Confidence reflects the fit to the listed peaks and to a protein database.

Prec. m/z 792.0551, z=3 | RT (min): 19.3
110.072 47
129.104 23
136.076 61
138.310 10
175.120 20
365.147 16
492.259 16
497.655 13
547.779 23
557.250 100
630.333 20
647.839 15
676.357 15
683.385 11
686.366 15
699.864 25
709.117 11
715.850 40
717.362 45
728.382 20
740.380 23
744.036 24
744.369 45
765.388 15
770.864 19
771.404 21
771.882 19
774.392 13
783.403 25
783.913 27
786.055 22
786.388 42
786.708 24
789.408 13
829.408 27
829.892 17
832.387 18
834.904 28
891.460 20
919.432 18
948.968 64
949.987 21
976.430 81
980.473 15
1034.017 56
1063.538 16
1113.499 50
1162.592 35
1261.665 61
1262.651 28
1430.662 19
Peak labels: y1 +R 175.120, y6 630.333, y7 +S 717.362, y8 +D 832.387, y9 +S 919.432, y10 +G 976.430, y11 +H 1113.499, y11²⁺ 557.250, y16²⁺ 834.904, y17²⁺ +I 891.460, y18²⁺ +D 948.968, y20²⁺ +GI 1034.017, y21³⁺ +Y 744.036, b4 365.147, b10 1063.538, b11 +V 1162.592, b12 +V 1261.665, b13²⁺ +H 699.864, b14²⁺ +G 728.382, b15²⁺ +S 771.882, b16²⁺ +D 829.408, prec-H2O³⁺ 786.055, prec-NH3³⁺ 786.388, imm H 110.072, imm Y 136.076, y21³⁺+i 744.369
Sequence: GSYGIDISRNVVHGSDSPASAER (0.99)
Modified residues: none | Formula: C98H156N32O37 | Precursor mass error: +5.3 ppm | Bond coverage: 15 of 22 | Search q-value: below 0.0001 | From protein: Nucleoside diphosphate kinase (ndk, A0A8S0X3A2) | Order not fixed by the main ion series: G1-S2, S8-N10, P18-E22

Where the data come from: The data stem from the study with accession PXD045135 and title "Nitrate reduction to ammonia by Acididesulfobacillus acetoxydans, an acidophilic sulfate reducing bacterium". Species of origin: Acididesulfobacillus acetoxydans. Recorded for this sample: strain: DSM 29876; material: cells; medium: anoxic basal medium with glycerol and yeast extract; time: mid-exponential phase; treatment: sulfate as electron acceptor (20 mM sulfate). The protease here was trypsin. Which instrument and fragmentation? Orbitrap Exploris 480 and HCD.